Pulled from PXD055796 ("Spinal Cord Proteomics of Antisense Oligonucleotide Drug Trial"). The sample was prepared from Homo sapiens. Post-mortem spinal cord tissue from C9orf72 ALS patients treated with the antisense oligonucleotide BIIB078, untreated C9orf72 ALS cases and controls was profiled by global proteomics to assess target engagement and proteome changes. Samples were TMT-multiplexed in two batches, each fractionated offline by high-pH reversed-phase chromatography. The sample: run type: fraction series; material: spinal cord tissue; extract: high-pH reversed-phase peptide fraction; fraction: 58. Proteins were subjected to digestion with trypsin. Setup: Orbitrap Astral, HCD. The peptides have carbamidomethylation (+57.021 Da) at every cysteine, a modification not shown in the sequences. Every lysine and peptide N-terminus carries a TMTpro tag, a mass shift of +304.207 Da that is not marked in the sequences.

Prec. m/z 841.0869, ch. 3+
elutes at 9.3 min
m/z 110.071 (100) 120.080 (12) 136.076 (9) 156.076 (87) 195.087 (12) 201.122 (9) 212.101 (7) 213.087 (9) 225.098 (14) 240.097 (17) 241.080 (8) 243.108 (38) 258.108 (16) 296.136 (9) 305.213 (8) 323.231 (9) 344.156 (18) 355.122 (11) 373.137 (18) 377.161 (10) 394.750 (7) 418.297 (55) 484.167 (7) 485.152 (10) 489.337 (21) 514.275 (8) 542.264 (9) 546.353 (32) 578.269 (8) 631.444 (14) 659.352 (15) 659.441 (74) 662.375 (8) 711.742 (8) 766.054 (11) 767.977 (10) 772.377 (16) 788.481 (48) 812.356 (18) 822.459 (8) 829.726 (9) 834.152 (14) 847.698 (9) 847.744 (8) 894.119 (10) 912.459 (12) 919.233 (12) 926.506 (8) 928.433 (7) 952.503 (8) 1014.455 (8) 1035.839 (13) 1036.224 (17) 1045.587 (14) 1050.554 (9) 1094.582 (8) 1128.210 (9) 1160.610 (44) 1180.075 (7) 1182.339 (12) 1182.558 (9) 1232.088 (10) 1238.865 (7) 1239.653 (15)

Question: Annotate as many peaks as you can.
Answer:
156.076  y1
243.108  y2
344.156  y3
812.356  y7
418.297  b1
489.337  b2
546.353  b3
659.441  b4
788.481  b5
1045.587  b7
1160.610  b8
225.098  y2-H2O
631.444  a4
195.087  int. HG
240.097  int. EQ-H2O
258.108  int. EQ
296.136  int. HGT
355.122  int. QED-H2O
373.137  int. QED
110.071  Imm-H
120.080  Imm-F
136.076  Imm-Y
305.213  cleaved tag

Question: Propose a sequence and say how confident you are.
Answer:
1. IAGLEQEDLVEAHGTFYTSH [0.99]

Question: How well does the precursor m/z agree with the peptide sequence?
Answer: From the calculated m/z, 841.0892, an error of -2.7 ppm follows.

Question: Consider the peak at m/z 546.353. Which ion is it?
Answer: The peak at m/z 546.353 comes from b3, that is, the first 3 residues (IAG), charge 1+.